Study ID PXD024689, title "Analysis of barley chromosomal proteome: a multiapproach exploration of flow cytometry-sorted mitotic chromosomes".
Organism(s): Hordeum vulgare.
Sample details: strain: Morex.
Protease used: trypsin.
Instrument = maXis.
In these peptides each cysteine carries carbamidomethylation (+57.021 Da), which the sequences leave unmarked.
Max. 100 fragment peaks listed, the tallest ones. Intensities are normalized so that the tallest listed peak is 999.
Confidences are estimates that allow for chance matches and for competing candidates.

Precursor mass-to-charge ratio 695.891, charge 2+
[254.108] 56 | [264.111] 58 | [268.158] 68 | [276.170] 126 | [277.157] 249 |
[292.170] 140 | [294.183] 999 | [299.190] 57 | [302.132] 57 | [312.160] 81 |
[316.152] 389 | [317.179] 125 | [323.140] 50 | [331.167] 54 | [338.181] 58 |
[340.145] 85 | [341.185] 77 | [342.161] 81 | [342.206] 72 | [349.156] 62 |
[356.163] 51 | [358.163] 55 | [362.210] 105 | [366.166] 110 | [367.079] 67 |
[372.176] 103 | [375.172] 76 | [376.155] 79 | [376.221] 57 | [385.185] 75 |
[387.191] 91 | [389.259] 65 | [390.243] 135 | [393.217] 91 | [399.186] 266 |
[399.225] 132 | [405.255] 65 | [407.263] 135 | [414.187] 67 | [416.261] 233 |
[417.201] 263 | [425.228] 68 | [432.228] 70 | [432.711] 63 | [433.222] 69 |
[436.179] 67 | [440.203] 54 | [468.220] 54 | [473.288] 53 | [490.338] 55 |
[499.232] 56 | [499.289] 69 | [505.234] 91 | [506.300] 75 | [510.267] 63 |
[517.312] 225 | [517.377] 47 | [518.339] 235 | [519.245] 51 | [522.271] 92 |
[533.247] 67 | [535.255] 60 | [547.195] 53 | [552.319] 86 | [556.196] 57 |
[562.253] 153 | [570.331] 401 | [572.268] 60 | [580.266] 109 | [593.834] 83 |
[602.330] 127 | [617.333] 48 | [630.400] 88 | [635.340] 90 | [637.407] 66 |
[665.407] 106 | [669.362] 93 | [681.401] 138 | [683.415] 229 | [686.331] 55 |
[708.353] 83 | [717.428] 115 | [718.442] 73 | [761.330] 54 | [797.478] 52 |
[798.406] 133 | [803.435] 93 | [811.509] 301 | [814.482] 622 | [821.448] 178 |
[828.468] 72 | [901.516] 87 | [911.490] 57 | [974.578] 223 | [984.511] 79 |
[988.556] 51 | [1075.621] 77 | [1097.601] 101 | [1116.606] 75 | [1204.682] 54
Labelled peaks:
y2	294.183
y3	407.263
y4	570.331
y5	683.415
y5++	342.206
y6	811.509
y7	974.578
y8	1075.621
y9	1204.682
b3	316.152
b4	417.201
b5	580.266
b6	708.353
b7	821.448
b8	984.511
b9	1097.601
y2-H2O	276.170
y2-NH3	277.157
y3-H2O	389.259
y3-NH3	390.243
y4-H2O	552.319
y9-H2O++	593.834
b4-H2O	399.186
b5-H2O	562.253
b7-H2O	803.435
internal TYK	393.217
internal TYKI	506.300
internal KIYI	518.339
Sequence: SVETYKIYIFK
Reliability: 0.99
Other candidates: none close
Formula: C68H103N13O18
Theoretical neutral mass: 1389.7544 Da
Bond coverage: 8 of 10
Order not fixed by the main ion series: S1-V2, F10-K11